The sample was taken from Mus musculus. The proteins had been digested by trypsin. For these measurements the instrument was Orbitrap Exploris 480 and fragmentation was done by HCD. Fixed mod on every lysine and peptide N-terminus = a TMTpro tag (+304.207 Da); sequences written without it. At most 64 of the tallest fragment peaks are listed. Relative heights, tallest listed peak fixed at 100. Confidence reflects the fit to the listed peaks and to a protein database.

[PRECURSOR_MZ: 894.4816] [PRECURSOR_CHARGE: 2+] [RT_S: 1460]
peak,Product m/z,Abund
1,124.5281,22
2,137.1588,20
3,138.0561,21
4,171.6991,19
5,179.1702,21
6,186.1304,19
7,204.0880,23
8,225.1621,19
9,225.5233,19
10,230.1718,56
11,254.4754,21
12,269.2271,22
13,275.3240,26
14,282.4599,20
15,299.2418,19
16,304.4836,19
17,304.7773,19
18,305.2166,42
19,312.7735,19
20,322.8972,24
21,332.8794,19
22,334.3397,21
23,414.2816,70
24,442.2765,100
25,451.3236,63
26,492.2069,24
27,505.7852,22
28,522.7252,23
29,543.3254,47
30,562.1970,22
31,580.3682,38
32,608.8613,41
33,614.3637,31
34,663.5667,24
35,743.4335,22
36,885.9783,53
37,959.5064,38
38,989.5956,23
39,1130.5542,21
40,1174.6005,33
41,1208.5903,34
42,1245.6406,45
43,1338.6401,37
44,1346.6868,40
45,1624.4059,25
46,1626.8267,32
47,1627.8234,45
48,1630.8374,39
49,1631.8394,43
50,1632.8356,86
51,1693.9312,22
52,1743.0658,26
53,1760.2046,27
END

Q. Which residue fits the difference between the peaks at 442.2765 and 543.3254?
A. For a gap of 101.0489, the match is threonine (T), with residue mass 101.0477.

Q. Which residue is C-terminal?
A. Lysine, K.

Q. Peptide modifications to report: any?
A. None.

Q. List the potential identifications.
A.
1. HTAGGTSEYEK, very high

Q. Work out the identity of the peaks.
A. 451.3236 (y1 +K), 580.3682 (y2 +E), 743.4335 (y3 +Y), 959.5064 (y5 +SE), 1174.6005 (y8 +GGT), 1245.6406 (y9 +A), 1346.6868 (y10 +T), 442.2765 (b1 +H), 543.3254 (b2 +T), 614.3637 (b3 +A), 1208.5903 (b9), 414.2816 (a1), 305.2166 (intact tag)

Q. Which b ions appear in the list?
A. b1, b2, b3 and b9.

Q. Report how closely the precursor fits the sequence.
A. A theoretical m/z of 894.4746 puts the error at +7.8 ppm.